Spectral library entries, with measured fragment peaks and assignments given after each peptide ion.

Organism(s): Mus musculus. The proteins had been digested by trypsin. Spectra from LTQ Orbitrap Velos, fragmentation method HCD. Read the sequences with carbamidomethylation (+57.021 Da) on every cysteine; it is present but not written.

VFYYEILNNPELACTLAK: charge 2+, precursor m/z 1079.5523
159.115 : 0.153
173.128 : 0.280
175.119 : 0.251
175.599 : 0.137
185.091 : 0.189
187.142 : 0.343
199.108 : 0.158
200.092 : 0.294
201.126 : 0.283 [y2-NH3]
212.105 : 0.208
215.139 : 0.300
216.135 : 0.193
218.150 : 0.197 [y2]
219.150 : 0.664 [a2]
227.104 : 0.244
247.144 : 1.000 [b2]
248.150 : 0.144
265.118 : 0.175
266.153 : 0.163
283.146 : 0.296
285.123 : 0.156
293.111 : 0.743
294.120 : 0.153
299.139 : 0.735
311.137 : 0.432
327.132 : 0.383
331.147 : 0.167
337.190 : 0.242
340.185 : 0.326 [PEL internal]
357.172 : 0.134
365.188 : 0.135
392.180 : 0.144
406.199 : 0.323 [YEI internal]
410.208 : 0.393 [b3]
411.224 : 0.239 [PELA internal]
428.217 : 0.164
432.280 : 0.278 [y4]
440.200 : 0.202
452.215 : 0.172
454.216 : 0.156
456.181 : 0.565
474.222 : 0.154
480.263 : 0.156
525.265 : 0.180
539.254 : 0.229
541.236 : 0.151
551.258 : 0.231
568.266 : 0.158
569.259 : 0.199 [YYEI internal]
573.278 : 0.230 [b4]
580.282 : 0.189
592.311 : 0.430 [y5]
603.247 : 0.397 [FYYE internal]
663.342 : 0.381 [y6]
664.318 : 0.240
679.331 : 0.198
713.232 : 0.550
776.432 : 0.246 [y7]
1002.526 : 0.882 [y9]
1116.549 : 0.277
1230.573 : 0.272
1231.608 : 0.182
1343.722 : 0.263
1770.763 : 0.168
Est. probability: 99%